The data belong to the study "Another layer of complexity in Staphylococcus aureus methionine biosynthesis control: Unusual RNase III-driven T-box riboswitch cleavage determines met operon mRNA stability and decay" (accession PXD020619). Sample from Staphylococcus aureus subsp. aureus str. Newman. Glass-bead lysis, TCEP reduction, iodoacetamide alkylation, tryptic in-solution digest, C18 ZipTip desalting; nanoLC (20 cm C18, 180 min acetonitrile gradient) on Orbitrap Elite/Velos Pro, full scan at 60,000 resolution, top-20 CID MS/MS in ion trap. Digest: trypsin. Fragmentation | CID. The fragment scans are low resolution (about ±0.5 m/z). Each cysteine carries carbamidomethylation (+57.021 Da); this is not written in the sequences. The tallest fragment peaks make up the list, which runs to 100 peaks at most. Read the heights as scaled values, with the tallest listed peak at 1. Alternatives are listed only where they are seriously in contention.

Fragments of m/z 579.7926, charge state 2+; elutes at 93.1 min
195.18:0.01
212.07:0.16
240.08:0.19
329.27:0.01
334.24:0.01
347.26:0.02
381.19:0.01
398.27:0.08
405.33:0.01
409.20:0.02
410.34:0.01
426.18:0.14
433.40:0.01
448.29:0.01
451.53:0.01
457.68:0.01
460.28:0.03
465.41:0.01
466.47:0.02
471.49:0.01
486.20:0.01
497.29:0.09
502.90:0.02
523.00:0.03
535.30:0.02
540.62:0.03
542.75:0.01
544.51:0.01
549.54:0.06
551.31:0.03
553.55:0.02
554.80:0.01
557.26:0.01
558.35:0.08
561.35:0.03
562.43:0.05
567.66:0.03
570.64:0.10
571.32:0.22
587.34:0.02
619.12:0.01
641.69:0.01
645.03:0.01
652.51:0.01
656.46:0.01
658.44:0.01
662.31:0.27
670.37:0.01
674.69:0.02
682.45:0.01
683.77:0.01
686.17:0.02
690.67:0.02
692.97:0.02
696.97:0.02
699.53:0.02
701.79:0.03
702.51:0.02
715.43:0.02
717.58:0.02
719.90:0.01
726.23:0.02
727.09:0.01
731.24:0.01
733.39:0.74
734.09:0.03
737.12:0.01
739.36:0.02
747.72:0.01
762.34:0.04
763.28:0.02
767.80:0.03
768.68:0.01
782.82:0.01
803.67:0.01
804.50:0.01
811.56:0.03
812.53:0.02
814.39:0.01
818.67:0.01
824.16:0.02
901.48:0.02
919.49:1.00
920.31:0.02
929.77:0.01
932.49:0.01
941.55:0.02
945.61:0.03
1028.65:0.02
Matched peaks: 460.28: y4; 662.31: y6 +SD; 733.39: y7 +A; 919.49: y8 +W; 240.08: b2 +[+26.0157]-NV; 426.18: b3 +W; 497.29: b4 +A; 558.35: y5-NH3; 715.43: y7-H2O; 901.48: y8-H2O; 212.07: a2; 398.27: a3; 570.64: prec-H2O(2+); 920.31: y8 iso1
Possible sequences:
1) [+26.0157]-NVWASDIEAK (0.85)
Modifications: an acetaldehyde adduct on the N-terminus | Monoisotopic mass: 1157.5717 Da | Mass error: -0.9 ppm | Matched intensity: 65% | Backbone bonds with an ion: 4 of 9 | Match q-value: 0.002 | From protein: 5-methyltetrahydropteroyltriglutamate--homocysteine methyltransferase (metE, A6QE38) | Position in protein: 290-299 | Observed mass: 1157.571 Da